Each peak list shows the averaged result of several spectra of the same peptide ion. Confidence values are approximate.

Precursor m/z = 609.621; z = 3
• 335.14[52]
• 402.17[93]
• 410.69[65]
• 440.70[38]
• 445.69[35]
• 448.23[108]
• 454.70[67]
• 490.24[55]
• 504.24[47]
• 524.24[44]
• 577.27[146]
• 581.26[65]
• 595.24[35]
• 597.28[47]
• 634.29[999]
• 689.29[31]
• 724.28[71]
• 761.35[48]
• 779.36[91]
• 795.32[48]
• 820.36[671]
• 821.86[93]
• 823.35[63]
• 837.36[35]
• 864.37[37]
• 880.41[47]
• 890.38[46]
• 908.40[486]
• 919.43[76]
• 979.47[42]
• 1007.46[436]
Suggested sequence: ALDSHGPTEVWGELC(cam)R
Est. probability: 0.99
Modified residues: carbamidomethylation on C15
Elemental formula: C78H119N23O26S
Explained intensity: 90%
Fragment annotation: 335.14: y2, 402.17: y6-NH3++, 410.69: y6++, 445.69: b9-H2O++, 448.23: y3, 454.70: b9++, 504.24: b10++, 524.24: b5, 577.27: y4, 581.26: b6, 597.28: b11++, 634.29: y5, 761.35: b8-H2O, 779.36: b8, 820.36: y6, 821.86: y14++, 880.41: a9, 890.38: b9-H2O, 908.40: b9, 919.43: y7, 979.47: a10, 1007.46: b10

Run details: Sample species: Zea mays. Fragmentation was carried out by CID.